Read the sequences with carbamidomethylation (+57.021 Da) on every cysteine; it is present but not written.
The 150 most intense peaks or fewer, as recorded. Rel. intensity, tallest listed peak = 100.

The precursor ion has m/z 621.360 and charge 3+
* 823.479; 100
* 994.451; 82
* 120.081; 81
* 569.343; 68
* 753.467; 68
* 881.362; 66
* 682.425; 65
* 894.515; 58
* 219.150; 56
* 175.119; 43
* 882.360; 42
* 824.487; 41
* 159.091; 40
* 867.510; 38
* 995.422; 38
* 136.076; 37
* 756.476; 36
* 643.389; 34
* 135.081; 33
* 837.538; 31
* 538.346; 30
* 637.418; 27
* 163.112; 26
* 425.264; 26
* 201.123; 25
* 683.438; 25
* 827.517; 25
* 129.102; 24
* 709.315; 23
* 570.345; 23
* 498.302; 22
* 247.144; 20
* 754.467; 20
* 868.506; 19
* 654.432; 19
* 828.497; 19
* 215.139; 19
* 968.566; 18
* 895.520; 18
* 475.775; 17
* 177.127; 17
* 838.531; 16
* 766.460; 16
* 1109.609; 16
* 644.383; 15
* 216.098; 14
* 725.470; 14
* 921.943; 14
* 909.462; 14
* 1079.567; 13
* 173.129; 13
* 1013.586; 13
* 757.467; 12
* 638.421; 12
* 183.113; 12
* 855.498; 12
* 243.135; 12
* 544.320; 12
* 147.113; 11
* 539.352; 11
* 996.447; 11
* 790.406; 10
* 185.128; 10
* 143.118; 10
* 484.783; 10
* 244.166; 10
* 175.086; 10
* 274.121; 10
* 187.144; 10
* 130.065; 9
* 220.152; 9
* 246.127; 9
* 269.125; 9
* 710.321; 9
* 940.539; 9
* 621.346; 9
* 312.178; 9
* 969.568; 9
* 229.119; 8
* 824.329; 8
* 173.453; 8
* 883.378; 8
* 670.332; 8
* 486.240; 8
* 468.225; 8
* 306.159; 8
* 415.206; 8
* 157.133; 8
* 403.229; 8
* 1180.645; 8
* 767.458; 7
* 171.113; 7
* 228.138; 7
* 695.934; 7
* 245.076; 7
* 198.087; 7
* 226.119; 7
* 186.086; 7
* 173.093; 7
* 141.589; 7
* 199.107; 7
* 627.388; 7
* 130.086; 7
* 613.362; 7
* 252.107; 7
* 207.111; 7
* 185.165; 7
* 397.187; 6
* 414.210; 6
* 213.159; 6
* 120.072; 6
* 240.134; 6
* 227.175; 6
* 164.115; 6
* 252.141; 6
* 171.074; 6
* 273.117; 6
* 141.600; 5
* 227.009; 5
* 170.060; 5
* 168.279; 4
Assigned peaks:
- y1, 175.119
- y2, 312.178
- y3, 425.264
- y4, 538.346
- y5, 637.418
- y6, 766.460
- y7, 823.479
- y8, 894.515
- y10, 1109.609
- y11, 1180.645
- b4, 498.302
- b5, 569.343
- b6, 682.425
- b7, 753.467
- b8, 867.510
- b9, 968.566
- b9++, 484.783
- b9-H2O++, 475.775
- a6, 654.432
- a7, 725.470
- y4 iso1, 539.352
- b5 iso1, 570.345
- y5 iso1, 638.421
- b7 iso1, 754.467
- y6 iso1, 767.458
- y7 iso1, 824.487
- b8 iso1, 868.506
- y8 iso1, 895.520
- b9 iso1, 969.568
Assignment: RDLIALANTAGEVLLHR
Confidence in the match: near certain, 99%
Mods: none | Molecular formula: C81H140N26O24 | Theoretical neutral mass: 1861.0534 Da | Explained intensity: 37% | Cleavages seen: 13 of 16 | Taxon: Homo sapiens | Observed mass: 1861.058 Da | Order not shown by the fragments: R1-I4

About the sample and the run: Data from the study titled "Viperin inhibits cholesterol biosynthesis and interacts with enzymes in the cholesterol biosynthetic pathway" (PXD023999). Sampled organism(s): Homo sapiens. Recorded for this sample: strain: HEK293T; material: cells; genotype: 3x-FLAG-viperin overexpression; treatment: anti-FLAG pull-down; extract: anti-FLAG immunoprecipitation. For digestion, trypsin was used. MS instrument: Orbitrap Fusion | fragmentation: HCD.